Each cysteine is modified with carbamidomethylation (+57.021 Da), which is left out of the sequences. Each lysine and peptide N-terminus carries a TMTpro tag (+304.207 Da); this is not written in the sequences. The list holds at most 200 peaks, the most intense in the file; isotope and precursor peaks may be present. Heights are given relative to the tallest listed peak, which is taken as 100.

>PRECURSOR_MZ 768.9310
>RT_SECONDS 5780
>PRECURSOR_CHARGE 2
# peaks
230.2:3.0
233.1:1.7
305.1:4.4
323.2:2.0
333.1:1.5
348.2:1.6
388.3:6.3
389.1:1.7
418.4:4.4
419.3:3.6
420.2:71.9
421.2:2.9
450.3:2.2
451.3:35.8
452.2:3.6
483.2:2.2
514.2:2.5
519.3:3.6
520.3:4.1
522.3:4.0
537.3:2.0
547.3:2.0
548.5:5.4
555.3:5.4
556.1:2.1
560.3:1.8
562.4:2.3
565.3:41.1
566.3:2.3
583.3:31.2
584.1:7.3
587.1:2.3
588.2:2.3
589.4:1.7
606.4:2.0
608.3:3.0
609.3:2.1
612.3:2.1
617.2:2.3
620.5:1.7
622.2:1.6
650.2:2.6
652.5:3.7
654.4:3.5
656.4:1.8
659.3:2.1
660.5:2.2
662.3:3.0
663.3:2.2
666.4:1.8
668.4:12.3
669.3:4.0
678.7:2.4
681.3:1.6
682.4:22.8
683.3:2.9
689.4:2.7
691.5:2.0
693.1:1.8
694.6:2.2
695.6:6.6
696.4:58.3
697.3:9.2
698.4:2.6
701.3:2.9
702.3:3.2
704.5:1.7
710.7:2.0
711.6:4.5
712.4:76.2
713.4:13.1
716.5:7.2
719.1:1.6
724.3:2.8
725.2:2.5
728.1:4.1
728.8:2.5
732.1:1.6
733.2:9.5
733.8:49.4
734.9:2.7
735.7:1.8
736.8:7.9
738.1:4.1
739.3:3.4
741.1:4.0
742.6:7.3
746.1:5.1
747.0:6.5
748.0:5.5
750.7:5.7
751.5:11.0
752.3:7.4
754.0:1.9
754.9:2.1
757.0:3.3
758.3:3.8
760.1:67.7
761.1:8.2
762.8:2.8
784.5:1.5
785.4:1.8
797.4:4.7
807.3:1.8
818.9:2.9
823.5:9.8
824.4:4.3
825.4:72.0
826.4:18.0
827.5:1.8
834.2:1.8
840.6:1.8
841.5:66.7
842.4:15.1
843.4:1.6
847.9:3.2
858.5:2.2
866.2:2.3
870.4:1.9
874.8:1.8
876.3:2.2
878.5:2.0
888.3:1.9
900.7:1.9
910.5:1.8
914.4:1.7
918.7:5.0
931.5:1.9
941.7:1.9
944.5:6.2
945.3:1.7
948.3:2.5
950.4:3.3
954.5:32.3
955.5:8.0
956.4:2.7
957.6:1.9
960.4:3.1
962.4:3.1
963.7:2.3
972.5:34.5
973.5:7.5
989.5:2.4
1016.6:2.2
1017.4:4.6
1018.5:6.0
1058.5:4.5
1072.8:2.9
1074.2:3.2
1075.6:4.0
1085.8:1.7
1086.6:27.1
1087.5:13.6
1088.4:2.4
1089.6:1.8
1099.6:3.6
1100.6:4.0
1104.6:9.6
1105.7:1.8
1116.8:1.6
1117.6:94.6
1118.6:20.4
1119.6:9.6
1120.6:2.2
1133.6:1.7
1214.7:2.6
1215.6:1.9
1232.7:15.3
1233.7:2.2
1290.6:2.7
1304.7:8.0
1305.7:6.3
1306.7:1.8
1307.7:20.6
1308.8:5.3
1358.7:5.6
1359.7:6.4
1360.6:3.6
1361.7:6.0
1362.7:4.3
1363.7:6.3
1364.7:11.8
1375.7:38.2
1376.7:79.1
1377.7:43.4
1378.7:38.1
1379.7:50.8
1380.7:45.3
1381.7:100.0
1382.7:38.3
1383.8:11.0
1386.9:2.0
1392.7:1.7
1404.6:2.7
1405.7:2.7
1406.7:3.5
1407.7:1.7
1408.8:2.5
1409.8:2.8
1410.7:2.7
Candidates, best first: {"DYIEFNK": "confident"}
PTMs: only the fixed ones | Chemical formula: C59[13C]14H111N11[15N]4O20 | Precursor error: -0.4 ppm | Backbone bonds with an ion: 6 of 6 | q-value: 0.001 | Protein match: Zinc-alpha-2-glycoprotein (AZGP1, P25311) | Location: 143-149 | Organism: Homo sapiens | Order not fixed by the main ion series: none
Ion assignments: 451.3 [y1] | 565.3 [y2] | 712.4 [y3] | 841.5 [y4] | 954.5 [y5] | 1117.6 [y6] | 420.2 [b1] | 583.3 [b2] | 696.4 [b3] | 825.4 [b4] | 972.5 [b5] | 1086.6 [b6] | 823.5 [y4-H2O] | 1099.6 [y6-H2O] | 1100.6 [y6-NH3] | 555.3 [a2] | 668.4 [a3] | 760.1 [prec-H2O++] | 421.2 [b1 M+1] | 452.2 [y1 M+1] | 566.3 [y2 M+1] | 584.1 [b2 M+1] | 697.3 [b3 M+1] | 713.4 [y3 M+1] | 826.4 [b4 M+1] | 842.4 [y4 M+1] | 955.5 [y5 M+1] | 973.5 [b5 M+1] | 1087.5 [b6 M+1] | 1118.6 [y6 M+1]

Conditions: The sample derives from Homo sapiens. Biotin-labelled proteins captured on streptavidin magnetic beads, eluted by boiling, digested, TMT labelled, peptides fractionated; LC-MS/MS on Q Exactive Orbitrap. The sample: strain: HEK293; material: streptavidin pulldown of cell lysate; extract: biotinylated proteins (BASU proximity labelling, streptavidin enrichment); mixed conditions: ZIKV sfRNA-BoxB or control RNA motif, Zika virus or mock infection. The protein sample was treated with trypsin for digestion. MS instrument: Q Exactive HF | fragmentation: CID. Low-resolution MS/MS; allow 0.5 m/z on fragment masses.